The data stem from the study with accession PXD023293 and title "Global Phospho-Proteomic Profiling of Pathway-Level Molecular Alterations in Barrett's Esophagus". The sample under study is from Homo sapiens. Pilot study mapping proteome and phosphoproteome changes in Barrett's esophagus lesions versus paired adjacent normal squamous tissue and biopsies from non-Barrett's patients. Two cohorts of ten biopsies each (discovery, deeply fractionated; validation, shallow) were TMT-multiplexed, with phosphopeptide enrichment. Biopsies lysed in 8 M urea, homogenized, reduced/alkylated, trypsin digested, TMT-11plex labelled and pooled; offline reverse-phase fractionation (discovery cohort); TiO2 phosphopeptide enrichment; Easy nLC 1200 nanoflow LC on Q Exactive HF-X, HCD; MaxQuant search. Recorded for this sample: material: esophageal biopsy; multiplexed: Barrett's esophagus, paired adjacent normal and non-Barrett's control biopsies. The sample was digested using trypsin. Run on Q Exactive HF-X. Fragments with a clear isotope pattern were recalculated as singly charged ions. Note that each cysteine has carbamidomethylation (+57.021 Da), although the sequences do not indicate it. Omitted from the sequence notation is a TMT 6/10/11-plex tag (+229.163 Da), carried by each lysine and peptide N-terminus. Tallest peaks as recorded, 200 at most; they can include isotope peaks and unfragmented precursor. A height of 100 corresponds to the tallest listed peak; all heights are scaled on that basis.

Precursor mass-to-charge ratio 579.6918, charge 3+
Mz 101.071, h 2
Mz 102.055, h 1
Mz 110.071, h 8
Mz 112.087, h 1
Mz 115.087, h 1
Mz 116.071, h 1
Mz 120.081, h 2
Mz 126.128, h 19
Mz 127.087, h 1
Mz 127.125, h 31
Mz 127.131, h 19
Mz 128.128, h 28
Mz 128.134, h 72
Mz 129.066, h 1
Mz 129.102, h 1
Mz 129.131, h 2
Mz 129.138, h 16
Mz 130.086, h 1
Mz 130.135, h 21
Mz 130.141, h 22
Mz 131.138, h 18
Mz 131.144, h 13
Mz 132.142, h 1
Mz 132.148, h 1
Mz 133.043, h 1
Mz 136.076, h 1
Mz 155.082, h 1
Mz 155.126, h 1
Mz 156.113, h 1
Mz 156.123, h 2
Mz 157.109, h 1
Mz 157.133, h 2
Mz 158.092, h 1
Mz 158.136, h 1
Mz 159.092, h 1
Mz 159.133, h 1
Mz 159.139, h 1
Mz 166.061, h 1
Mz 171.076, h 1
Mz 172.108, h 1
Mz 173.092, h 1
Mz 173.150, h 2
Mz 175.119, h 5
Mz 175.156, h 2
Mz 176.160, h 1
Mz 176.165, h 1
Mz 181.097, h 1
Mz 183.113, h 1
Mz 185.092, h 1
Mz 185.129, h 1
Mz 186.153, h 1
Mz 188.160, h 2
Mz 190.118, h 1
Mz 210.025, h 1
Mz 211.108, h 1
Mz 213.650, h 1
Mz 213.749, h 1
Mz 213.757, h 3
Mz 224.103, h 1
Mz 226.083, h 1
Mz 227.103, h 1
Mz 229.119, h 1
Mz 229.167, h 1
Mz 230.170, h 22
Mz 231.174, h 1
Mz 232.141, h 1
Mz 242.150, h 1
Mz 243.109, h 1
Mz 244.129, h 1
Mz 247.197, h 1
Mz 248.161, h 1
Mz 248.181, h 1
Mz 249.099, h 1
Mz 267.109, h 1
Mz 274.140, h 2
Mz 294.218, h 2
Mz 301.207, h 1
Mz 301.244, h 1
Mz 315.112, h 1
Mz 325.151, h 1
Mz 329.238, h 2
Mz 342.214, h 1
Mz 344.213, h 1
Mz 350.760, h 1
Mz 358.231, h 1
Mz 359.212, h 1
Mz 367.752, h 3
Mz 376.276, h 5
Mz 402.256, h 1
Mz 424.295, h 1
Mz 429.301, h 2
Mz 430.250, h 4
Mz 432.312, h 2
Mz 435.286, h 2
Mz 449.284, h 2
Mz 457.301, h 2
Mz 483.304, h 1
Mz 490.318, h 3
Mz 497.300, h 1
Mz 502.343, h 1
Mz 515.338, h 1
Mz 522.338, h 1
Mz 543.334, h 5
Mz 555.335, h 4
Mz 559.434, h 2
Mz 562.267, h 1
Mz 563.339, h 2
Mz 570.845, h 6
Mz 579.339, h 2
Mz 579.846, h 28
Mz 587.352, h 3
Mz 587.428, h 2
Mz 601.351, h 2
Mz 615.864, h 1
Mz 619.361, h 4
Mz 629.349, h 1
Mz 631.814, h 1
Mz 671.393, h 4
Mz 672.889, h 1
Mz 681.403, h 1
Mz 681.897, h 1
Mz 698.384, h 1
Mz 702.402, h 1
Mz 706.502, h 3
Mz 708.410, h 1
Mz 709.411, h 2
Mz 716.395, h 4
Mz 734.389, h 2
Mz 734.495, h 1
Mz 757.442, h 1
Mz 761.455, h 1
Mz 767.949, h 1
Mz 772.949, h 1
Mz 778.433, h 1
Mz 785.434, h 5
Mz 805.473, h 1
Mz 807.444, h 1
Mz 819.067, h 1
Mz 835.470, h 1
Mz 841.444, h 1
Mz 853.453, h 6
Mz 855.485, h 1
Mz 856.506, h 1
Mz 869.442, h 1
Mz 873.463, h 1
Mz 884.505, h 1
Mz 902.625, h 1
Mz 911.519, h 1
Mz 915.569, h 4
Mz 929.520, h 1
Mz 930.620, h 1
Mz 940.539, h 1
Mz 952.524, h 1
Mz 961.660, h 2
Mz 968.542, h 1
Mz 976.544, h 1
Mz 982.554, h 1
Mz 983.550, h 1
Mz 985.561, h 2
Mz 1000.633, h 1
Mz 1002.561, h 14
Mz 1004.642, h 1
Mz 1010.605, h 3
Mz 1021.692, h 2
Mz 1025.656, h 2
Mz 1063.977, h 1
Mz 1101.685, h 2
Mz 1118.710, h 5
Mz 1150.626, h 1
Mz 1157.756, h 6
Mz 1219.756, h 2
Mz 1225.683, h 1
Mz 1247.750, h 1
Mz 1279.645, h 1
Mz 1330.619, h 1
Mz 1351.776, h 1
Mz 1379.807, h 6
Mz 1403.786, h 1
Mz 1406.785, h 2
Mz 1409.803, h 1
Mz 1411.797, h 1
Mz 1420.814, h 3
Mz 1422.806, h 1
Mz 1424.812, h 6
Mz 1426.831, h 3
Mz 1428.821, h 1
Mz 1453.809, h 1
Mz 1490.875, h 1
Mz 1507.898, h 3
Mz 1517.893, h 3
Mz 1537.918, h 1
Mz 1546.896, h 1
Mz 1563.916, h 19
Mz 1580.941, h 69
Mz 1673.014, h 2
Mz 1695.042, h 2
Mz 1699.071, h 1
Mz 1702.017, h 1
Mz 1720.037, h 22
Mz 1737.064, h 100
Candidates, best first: {"KIFRDEGGK": "90%"}
Modifications: only the fixed ones | Monoisotopic mass: 1736.0553 Da | Precursor error: -1.0 ppm | Intensity explained: 53% | Backbone bonds with an ion: 7 of 8 | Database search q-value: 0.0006 | Protein match: ADP/ATP translocase 3 (SLC25A6, P12236)
Fragment assignments:
mz,ion
376.28,y1 +K
490.32,y3 +GG
619.36,y4 +E
734.39,y5 +D
587.43,b1 +K
294.22,b1^2
350.76,b2^2 +I
424.30,b3^2 +F
502.34,b4^2 +R
1118.71,b5 +D
1247.75,b6 +E
681.40,b8^2 +GG
601.35,y4-H2O
873.46,y6-NH3
1101.69,b5-NH3
615.86,b6-NH3^2
672.89,b8-NH3^2
559.43,a1
1219.76,a6
1737.06,parent
102.06,imm. E
112.09,imm. R-NH3
120.08,imm. F
230.17,whole tag
126.13,reporter ion
127.13,reporter ion
127.13,reporter ion
128.13,reporter ion
128.13,reporter ion
129.13,reporter ion
129.14,reporter ion
130.14,reporter ion
130.14,reporter ion
131.14,reporter ion
131.14,reporter ion
132.14,reporter ion 13C
132.15,reporter ion 13C
231.17,whole tag 13C